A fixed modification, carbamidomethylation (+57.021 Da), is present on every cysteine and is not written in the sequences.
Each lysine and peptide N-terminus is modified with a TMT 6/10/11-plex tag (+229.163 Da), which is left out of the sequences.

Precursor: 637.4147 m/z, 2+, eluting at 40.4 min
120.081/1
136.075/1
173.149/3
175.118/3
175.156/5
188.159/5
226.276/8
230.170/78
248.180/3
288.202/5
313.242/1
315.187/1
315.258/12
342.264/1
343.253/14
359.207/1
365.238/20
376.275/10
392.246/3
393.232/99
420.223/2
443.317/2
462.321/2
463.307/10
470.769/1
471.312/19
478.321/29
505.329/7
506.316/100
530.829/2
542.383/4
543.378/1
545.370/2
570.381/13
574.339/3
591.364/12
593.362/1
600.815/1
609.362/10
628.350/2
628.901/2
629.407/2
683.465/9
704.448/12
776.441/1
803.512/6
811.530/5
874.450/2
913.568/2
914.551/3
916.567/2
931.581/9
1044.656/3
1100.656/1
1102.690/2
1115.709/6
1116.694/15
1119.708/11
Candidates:
1. IQVLQSK | secure, 99%
Mass error: -1.8 ppm
Matched intensity: 38%
Backbone bonds with an ion: 6 of 6
Precursor neutral mass: 1272.815 Da
Residues whose order the peaks leave open: none
Assignments:
ion	m/z
y1	376.28
y2	463.31
y3	591.36
y4	704.45
y5	803.51
y6	931.58
b1	343.25
b2	471.31
b3	570.38
b4	683.47
b5	811.53
y3-17	574.34
y6-18	913.57
y6-17	914.55
a1	315.26
a2	443.32
a3	542.38
precursor-17^2	628.90
cleaved tag	230.17
precursor-17^2 iso1	629.41

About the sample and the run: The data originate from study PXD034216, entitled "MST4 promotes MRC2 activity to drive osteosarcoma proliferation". The sample is from Homo sapiens. Recorded for this sample: strain: SaOS-2; material: osteosarcoma cells; tmt mix: MST4 overexpression and empty vector control, three replicates each. Digestion protease: trypsin. Fragmentation by HCD; spectra measured on Orbitrap Fusion.